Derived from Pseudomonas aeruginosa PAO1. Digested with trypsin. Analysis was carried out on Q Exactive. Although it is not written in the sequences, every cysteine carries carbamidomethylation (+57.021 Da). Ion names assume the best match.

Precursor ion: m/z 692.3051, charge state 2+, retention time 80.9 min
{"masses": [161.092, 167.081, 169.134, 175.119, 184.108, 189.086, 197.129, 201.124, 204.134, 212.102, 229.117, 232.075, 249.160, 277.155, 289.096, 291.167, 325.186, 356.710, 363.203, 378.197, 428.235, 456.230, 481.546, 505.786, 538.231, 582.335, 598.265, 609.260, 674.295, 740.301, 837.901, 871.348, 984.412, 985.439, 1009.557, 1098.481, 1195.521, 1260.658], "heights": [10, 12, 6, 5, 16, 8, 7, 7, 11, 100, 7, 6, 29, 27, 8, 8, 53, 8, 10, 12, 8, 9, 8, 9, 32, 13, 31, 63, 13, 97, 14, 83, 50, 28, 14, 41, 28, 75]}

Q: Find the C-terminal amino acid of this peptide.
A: The residue is lysine (K).

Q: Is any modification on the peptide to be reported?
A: No modification to report.

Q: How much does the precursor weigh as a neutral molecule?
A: 1382.596 Da [(m/z − 1.00728) × 2].

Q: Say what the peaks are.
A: 204.134 -> y2 +GK, 291.167 -> y3 +S, 378.197 -> y4 +S, 538.231 -> y5 +C, 609.260 -> y6 +A, 740.301 -> y7 +M, 871.348 -> y8 +M, 984.412 -> y9 +L, 1098.481 -> y10 +N, 1195.521 -> y11 +P, 598.265 -> y11 2+, 189.086 -> b2 +ST, 161.092 -> a2, 184.108 -> internal PN-CO, 212.102 -> internal PN, 232.075 -> internal AC, 325.186 -> internal PNL

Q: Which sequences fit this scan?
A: STPNLMMACSSGK [near certain, 99%]

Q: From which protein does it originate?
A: Protein hcp1 (hcp1, Q9I747), residues 65 to 77.

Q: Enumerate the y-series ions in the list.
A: y2, y3, y4, y5, y6, y7, y8, y9, y10 and y11.